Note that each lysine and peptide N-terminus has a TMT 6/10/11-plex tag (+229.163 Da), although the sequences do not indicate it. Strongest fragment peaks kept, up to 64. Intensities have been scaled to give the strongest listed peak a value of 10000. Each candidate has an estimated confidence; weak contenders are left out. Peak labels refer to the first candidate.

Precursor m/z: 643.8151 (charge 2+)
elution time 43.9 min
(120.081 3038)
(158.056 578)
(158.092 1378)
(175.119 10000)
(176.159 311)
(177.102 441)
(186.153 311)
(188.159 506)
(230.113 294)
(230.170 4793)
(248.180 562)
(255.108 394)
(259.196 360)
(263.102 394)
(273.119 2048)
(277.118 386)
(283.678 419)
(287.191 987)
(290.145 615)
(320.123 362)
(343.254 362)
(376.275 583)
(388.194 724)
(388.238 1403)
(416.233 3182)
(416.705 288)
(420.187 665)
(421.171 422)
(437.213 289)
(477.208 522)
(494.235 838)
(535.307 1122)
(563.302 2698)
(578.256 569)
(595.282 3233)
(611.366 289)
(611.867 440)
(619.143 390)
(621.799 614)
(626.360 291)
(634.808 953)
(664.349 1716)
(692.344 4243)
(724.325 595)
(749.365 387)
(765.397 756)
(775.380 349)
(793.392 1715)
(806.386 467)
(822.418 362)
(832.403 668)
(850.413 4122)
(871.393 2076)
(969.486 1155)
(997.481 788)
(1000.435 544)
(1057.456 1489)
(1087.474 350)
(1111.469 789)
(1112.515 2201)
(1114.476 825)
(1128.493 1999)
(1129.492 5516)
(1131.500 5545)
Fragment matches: 120.081 = F immonium, 158.092 = y1-NH3, 175.119 = y1, 230.170 = tag ion, 259.196 = a1, 263.102 = internal-FD, 273.119 = y2-NH3, 277.118 = internal-EF, 287.191 = b1, 290.145 = y2, 320.123 = internal-GFD, 388.238 = a2, 416.233 = b2, 420.187 = y3-NH3, 421.171 = internal-TGFD, 437.213 = y3, 477.208 = y4-NH3, 494.235 = y4, 535.307 = a3, 563.302 = b3, 578.256 = y5-NH3, 595.282 = y5, 634.808 = parent-H2O++, 664.349 = a4, 692.344 = b4, 724.325 = y6, 765.397 = a5, 775.380 = b5-H2O, 793.392 = b5, 822.418 = a6, 832.403 = b6-H2O, 850.413 = b6, 871.393 = y7, 969.486 = a7, 997.481 = b7, 1000.435 = y8, 1112.515 = b8
Leading candidate: GEFETGFDR
Estimated probability: 99%
Formula: C54[13C]4H84N13[15N]O19; Calculated monoisotopic mass: 1285.6142 Da; Mass error: +1.1 ppm; Share of listed intensity explained: 71%; Species: Drosophila melanogaster; Residues the ladder does not order: none

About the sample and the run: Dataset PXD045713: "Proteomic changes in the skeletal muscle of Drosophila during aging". In terms of species, the sample is from Drosophila melanogaster. Experimental condition: run type: fraction series; strain: w1118; material: thorax (skeletal muscle), male; mixed conditions: age 1 week and 8 weeks; fraction: 1. Enzyme used for proteolysis: trypsin. Fragmentation by HCD; spectra measured on Orbitrap Fusion.